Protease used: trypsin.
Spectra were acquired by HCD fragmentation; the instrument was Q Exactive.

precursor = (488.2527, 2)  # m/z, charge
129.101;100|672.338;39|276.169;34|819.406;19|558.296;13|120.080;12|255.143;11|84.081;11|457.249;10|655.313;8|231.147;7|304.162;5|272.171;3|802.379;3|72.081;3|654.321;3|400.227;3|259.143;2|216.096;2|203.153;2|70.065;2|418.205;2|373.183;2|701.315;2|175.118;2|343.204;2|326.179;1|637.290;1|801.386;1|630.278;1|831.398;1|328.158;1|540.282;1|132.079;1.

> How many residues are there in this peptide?
9 residues in total.

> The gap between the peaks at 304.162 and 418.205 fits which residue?
The residue mass of asparagine (N) is 114.043, which matches the gap of 114.043.

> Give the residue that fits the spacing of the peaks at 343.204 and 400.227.
That is a gap of 57.023, so it matches glycine (G) (residue mass 57.021).

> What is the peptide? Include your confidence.
(cam)-VFNTGGAPR
Posterior probability: 85%

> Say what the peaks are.
70.065 immonium P, 72.081 immonium V, 120.080 immonium F, 129.101 a1, 175.118 y1, 216.096 NT internal, 255.143 y2-NH3, 272.171 y2, 276.169 a2, 304.162 b2, 326.179 y3-NH3, 328.158 y7-NH3^2, 343.204 y3, 400.227 y4, 418.205 b3, 457.249 y5, 540.282 y6-H2O, 558.296 y6, 654.321 y7-H2O, 655.313 y7-NH3, 672.338 y7, 801.386 b8, 802.379 y8-NH3, 819.406 y8

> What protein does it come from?
Multifunctional protein CAD (CAD, P27708), residues 169 to 177.

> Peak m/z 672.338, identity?
The signal at m/z 672.338 corresponds to y7, namely the last 7 residues (NTGGAPR), charge 1+.